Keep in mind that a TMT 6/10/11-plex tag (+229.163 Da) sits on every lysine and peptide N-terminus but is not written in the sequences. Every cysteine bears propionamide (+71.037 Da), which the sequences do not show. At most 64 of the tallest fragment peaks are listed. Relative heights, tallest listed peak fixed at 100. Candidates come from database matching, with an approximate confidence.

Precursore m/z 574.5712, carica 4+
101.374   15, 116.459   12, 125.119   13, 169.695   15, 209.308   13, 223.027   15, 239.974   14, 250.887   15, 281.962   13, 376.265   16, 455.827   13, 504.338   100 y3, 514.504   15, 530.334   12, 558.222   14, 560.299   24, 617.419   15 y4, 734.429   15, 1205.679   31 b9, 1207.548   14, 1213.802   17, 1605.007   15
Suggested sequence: EIVHIQAGQCGNQIGAK 30%; EIVHLQAGQCGNQIGAK 30%
Leucine and isoleucine cannot be told apart here.
Precursor neutral mass: 2294.256 Da

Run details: Organism of origin: Mus musculus. Recorded for this sample: material: brain myelin; mixed conditions: wild type and FA2H knockout at 6, 13 and 17 months. Protein cleavage by trypsin. Instrument of acquisition: LTQ Orbitrap Velos. Multiply charged fragments may be listed at their singly charged m/z, since the data were charge-deconvoluted.